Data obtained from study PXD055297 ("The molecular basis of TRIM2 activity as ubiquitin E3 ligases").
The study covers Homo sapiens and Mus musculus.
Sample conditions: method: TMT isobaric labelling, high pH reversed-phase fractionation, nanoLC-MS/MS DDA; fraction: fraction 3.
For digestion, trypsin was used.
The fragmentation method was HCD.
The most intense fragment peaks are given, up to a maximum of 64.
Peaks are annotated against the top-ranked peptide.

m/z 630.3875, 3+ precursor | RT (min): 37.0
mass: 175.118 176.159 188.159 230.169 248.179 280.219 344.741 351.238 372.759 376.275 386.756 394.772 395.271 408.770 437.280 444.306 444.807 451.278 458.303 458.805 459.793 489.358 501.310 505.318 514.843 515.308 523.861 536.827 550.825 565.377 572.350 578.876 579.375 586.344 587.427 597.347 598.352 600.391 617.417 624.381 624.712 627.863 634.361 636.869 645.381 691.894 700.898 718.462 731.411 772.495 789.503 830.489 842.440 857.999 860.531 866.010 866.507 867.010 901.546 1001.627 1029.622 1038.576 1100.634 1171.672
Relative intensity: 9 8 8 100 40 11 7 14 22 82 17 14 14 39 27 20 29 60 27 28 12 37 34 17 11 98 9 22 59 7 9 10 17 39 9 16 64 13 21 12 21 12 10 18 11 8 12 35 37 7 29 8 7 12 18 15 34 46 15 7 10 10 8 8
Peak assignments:
230.169 → whole tag
515.308 → b5^2
376.275 → y1
451.278 → b4^2
550.825 → b6^2
586.344 → b7^2
489.358 → y2
718.462 → y4
789.503 → y5
624.712 → precursor-NH3^3
617.417 → y3
636.869 → b8^2
860.531 → y6
386.756 → b3^2
901.546 → b4
351.238 → b2^2
600.391 → y3-NH3
700.898 → b9^2
627.863 → b8-H2O^2
624.381 → precursor-H2O^3
587.427 → b1
1100.634 → b6
1171.672 → b7
691.894 → b9-H2O^2
772.495 → b3
Top candidate: (+229.16)-K(+229.16)NAEQAATQLK(+229.16) (99%)
Chemical formula: C74[13C]12H148N19[15N]3O24 | Calculated monoisotopic mass: 1888.1350 Da | Precursor error: +3.0 ppm | Matched intensity: 51% | Bond coverage: 10 of 10 | Precursor neutral mass: 1888.141 Da